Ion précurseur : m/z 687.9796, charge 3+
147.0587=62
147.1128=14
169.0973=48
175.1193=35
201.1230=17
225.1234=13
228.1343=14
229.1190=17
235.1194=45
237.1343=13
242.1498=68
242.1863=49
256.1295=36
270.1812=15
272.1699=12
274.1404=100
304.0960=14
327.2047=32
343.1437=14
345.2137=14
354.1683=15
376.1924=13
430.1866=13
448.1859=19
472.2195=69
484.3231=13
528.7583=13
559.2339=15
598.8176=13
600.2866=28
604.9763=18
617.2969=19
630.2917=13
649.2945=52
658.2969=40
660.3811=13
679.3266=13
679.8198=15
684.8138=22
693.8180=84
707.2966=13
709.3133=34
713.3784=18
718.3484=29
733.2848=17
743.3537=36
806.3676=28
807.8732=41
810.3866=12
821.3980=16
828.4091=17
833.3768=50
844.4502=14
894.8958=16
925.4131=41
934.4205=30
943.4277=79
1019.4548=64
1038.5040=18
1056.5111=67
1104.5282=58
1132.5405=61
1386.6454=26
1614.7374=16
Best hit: HPHDIIDDIN[+0.9840]SGAVEC[+71.0371]PAS, high, 90%
Chemical formula: C86H132N24O33S; Calculated mass: 2060.9109 Da; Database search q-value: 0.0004; Protein: Large ribosomal subunit protein uL11 (RPL12, P30050); Position in protein: 147-165; Taxon: Homo sapiens; Order taken from the database: H1-P2, H3-I5, N10-G12, P17-S19
Annotated peaks:
147.0587=62 [unassigned]
147.1128=14 [unassigned]
169.0973=48 [int. PA]
175.1193=35 [unassigned]
201.1230=17 [int. DI-CO]
225.1234=13 [unassigned]
228.1343=14 [int. GAV]
229.1190=17 [int. DI]
235.1194=45 [b2]
237.1343=13 [unassigned]
242.1498=68 [unassigned]
242.1863=49 [unassigned]
256.1295=36 [y3-H2O]
270.1812=15 [unassigned]
272.1699=12 [unassigned]
274.1404=100 [y3]
304.0960=14 [int. EC[+71.0371]]
327.2047=32 [unassigned]
343.1437=14 [int. C[+71.0371]PA]
345.2137=14 [unassigned]
354.1683=15 [b3-H2O]
376.1924=13 [unassigned]
430.1866=13 [unassigned]
448.1859=19 [y4]
472.2195=69 [b8++]
484.3231=13 [unassigned]
528.7583=13 [b9++]
559.2339=15 [unassigned]
598.8176=13 [unassigned]
600.2866=28 [b5]
604.9763=18 [unassigned]
617.2969=19 [unassigned]
630.2917=13 [unassigned]
649.2945=52 [b12-H2O++]
658.2969=40 [b12++]
660.3811=13 [unassigned]
679.3266=13 [unassigned]
679.8198=15 [unassigned]
684.8138=22 [b13-H2O++]
693.8180=84 [b13++]
707.2966=13 [unassigned]
709.3133=34 [unassigned]
713.3784=18 [b6]
718.3484=29 [unassigned]
733.2848=17 [unassigned]
743.3537=36 [b14++]
806.3676=28 [unassigned]
807.8732=41 [b15++]
810.3866=12 [b7-H2O]
821.3980=16 [unassigned]
828.4091=17 [b7]
833.3768=50 [unassigned]
844.4502=14 [unassigned]
894.8958=16 [b16++]
925.4131=41 [b8-H2O]
934.4205=30 [b17-H2O++]
943.4277=79 [b8]
1019.4548=64 [unassigned]
1038.5040=18 [b9-H2O]
1056.5111=67 [b9]
1104.5282=58 [unassigned]
1132.5405=61 [unassigned]
1386.6454=26 [unassigned]
1614.7374=16 [b15]

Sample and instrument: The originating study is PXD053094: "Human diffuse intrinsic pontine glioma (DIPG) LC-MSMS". Sample source (organism): Homo sapiens. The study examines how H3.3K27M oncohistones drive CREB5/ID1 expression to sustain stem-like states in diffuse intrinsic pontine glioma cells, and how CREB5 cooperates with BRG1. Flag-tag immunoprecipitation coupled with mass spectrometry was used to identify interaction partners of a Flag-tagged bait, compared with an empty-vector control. Experimental condition: material: anti-Flag immunoprecipitate from whole-cell lysate; extract: Flag affinity pull-down, SDS-PAGE gel bands. Proteins were cut into peptides with trypsin. MS instrument: Q Exactive HF | fragmentation: HCD.